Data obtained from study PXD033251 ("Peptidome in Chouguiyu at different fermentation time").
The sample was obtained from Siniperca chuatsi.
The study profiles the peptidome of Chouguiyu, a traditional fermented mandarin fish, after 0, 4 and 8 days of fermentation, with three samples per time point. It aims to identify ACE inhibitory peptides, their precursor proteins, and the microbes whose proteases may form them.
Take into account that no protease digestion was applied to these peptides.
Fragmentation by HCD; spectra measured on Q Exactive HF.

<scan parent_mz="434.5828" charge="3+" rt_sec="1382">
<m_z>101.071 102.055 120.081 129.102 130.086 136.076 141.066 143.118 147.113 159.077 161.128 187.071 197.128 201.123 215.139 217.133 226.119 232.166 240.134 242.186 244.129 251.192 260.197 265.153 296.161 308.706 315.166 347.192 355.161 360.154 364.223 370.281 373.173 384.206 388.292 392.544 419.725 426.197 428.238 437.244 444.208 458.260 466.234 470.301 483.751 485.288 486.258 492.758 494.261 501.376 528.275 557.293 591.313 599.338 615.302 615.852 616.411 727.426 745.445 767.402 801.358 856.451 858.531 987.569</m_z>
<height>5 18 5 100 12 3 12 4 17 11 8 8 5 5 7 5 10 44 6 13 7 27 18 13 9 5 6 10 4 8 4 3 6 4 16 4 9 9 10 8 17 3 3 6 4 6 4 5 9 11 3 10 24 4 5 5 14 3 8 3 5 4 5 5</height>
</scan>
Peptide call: ADKEIEDLKIK (very likely, 90%)
PTMs: none; Calculated mass: 1300.7238 Da; Precursor mass error: +2.1 ppm; Neutral mass: 1300.727 Da
Fragment annotation:
129.102 → y1-H2O
251.192 → y4^2
260.197 → y2
102.055 → Imm-E
147.113 → y1
444.208 → b4
388.292 → y3
242.186 → y2-H2O
130.086 → y1-NH3
501.376 → y4
159.077 → a2
557.293 → b5
426.197 → b4-H2O
187.071 → b2
745.445 → y6
315.166 → b3
373.173 → internal DKE
470.301 → internal DLKI
485.288 → y8-H2O^2
615.852 → y10^2
858.531 → y7
308.706 → y5^2
801.358 → b7
987.569 → y8
364.223 → y6-H2O^2
486.258 → internal DKEI
355.161 → internal DKE-H2O
370.281 → y3-H2O